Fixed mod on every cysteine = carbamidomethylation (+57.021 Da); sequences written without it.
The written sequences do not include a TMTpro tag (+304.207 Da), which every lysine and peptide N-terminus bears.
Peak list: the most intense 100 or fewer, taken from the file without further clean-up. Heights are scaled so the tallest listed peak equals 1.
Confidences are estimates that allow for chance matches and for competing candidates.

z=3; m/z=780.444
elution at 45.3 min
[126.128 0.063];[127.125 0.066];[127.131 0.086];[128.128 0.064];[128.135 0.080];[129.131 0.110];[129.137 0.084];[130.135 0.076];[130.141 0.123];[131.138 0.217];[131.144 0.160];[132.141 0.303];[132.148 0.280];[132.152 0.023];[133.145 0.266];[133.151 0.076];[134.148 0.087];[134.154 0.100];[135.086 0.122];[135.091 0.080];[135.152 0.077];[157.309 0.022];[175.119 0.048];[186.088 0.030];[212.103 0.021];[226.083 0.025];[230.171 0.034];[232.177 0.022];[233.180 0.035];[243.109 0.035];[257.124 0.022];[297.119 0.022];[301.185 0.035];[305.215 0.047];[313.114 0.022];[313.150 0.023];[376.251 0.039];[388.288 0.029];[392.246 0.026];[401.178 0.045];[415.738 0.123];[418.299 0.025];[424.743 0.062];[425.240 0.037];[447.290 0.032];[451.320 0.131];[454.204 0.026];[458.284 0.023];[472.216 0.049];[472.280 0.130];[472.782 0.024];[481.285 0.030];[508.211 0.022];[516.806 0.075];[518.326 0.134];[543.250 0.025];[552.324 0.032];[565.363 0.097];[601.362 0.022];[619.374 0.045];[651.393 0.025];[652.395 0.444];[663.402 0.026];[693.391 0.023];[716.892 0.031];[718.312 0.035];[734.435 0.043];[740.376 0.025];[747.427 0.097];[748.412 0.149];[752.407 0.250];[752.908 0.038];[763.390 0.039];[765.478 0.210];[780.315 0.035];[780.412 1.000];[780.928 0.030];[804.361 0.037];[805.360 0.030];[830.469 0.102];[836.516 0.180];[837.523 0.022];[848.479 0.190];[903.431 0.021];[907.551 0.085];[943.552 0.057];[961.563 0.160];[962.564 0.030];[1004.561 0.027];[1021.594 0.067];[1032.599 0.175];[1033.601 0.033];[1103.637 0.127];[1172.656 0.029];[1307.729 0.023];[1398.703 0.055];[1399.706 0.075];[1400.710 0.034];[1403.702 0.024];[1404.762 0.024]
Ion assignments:
ion	m/z
y1+ +K	451.320
y2+ +N	565.363
y3+ +S	652.395
y4+ +I	765.478
y5+ +A	836.516
y6+ +A	907.551
y7+ +N	1021.594
y10+ +ASQ	1307.729
b1+ +A	376.251
b2+ +A	447.290
b3+ +A	518.326
b4+ +T	619.374
b5+ +Q	747.427
b6+ +T	848.479
b7+ +I	961.563
b8+ +A	1032.599
b9+ +A	1103.637
y7-NH3+	1004.561
b4-H2O+	601.362
b6-H2O+	830.469
b7-H2O+	943.552
b10-H2O+	1172.656
int NA	186.088
int QN	243.109
int NAA	257.124
int ASQN	401.178
intact tag	305.215
tag reporter	126.128
tag reporter	127.125
tag reporter	127.131
tag reporter	128.128
tag reporter	128.135
tag reporter	129.131
tag reporter	129.137
tag reporter	130.135
tag reporter	130.141
tag reporter	131.138
tag reporter	131.144
tag reporter	132.141
tag reporter	132.148
tag reporter	132.152
tag reporter	133.145
tag reporter	133.151
tag reporter	134.148
tag reporter	134.154
tag reporter	135.152
y5+ iso1	837.523
b7+ iso1	962.564
b8+ iso1	1033.601
Best match: AAATQTIAASQNAAISNK
Assignment confidence: confident, 99%
Runners-up: none found
Calculated mass: 2338.3102 Da; Backbone bonds with an ion: 16 of 17; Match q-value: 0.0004; Source protein: Talin-2 (Tln2, Q71LX4); Protein's organism: Mus musculus; Precursor neutral mass: 2338.310 Da; Cleavage: one end was not made by the enzyme

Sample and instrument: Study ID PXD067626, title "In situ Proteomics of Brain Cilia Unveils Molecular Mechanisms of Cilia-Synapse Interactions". The sample analysed here came from Mus musculus. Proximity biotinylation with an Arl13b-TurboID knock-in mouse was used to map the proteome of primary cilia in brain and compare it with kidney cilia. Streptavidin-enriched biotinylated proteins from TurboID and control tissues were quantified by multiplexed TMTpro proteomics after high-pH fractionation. Proteolysis: trypsin. Ions fragmented via HCD.